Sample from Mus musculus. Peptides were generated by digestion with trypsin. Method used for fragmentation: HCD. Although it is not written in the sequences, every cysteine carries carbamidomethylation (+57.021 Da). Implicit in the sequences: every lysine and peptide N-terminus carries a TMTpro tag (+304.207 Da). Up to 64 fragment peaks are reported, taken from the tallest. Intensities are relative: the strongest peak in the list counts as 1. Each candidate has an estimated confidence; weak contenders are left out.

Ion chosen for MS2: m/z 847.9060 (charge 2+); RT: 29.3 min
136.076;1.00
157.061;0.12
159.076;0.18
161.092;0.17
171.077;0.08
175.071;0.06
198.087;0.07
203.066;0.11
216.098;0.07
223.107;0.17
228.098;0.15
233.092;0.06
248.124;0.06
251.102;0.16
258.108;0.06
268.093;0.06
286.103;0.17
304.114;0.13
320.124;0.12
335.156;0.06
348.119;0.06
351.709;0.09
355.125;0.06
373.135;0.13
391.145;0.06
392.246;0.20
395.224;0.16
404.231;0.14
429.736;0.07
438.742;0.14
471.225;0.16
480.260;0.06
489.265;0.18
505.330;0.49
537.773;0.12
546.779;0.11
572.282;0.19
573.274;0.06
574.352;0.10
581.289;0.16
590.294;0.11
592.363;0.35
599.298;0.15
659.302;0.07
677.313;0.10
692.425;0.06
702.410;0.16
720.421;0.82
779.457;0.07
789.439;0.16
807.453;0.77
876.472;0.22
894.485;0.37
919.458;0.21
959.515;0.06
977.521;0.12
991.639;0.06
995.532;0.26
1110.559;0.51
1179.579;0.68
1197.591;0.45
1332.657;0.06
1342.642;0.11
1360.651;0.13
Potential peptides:
1) SISQSSTDSYSSAA [99%]
Modified residues: only the fixed ones; Elemental formula: C63[13C]7H112N16[15N]2O30; Calculated mass: 1693.7967 Da; Mass error: +0.4 ppm; Matched intensity: 74%; Bonds covered: 12 of 13; Neutral mass: 1693.797 Da; Peptide ends: one end was not made by the enzyme; Residues the ladder does not order: none
Annotated peaks:
136.076;1.00 Imm-Y
157.061;0.12 int. SS-H2O
159.076;0.18 int. SA
161.092;0.17 y2
171.077;0.08 unassigned
175.071;0.06 int. SS
198.087;0.07 int. SQ-H2O
203.066;0.11 int. DS
216.098;0.07 int. SQ
223.107;0.17 int. SY-CO
228.098;0.15 unassigned
233.092;0.06 int. SY-H2O
248.124;0.06 y3
251.102;0.16 int. SY
258.108;0.06 unassigned
268.093;0.06 unassigned
286.103;0.17 int. STD-H2O
304.114;0.13 int. STD
320.124;0.12 unassigned
335.156;0.06 y4
348.119;0.06 unassigned
351.709;0.09 unassigned
355.125;0.06 unassigned
373.135;0.13 unassigned
391.145;0.06 int. SSTD
392.246;0.20 b1
395.224;0.16 unassigned
404.231;0.14 unassigned
429.736;0.07 unassigned
438.742;0.14 unassigned
471.225;0.16 unassigned
480.260;0.06 unassigned
489.265;0.18 unassigned
505.330;0.49 b2
537.773;0.12 unassigned
546.779;0.11 unassigned
572.282;0.19 unassigned
573.274;0.06 unassigned
574.352;0.10 b3-H2O
581.289;0.16 unassigned
590.294;0.11 unassigned
592.363;0.35 b3
599.298;0.15 unassigned
659.302;0.07 unassigned
677.313;0.10 unassigned
692.425;0.06 a4
702.410;0.16 b4-H2O
720.421;0.82 b4
779.457;0.07 a5
789.439;0.16 b5-H2O
807.453;0.77 b5
876.472;0.22 b6-H2O
894.485;0.37 b6
919.458;0.21 unassigned
959.515;0.06 unassigned
977.521;0.12 b7-H2O
991.639;0.06 unassigned
995.532;0.26 b7
1110.559;0.51 b8
1179.579;0.68 b9-H2O
1197.591;0.45 b9
1332.657;0.06 a10
1342.642;0.11 b10-H2O
1360.651;0.13 b10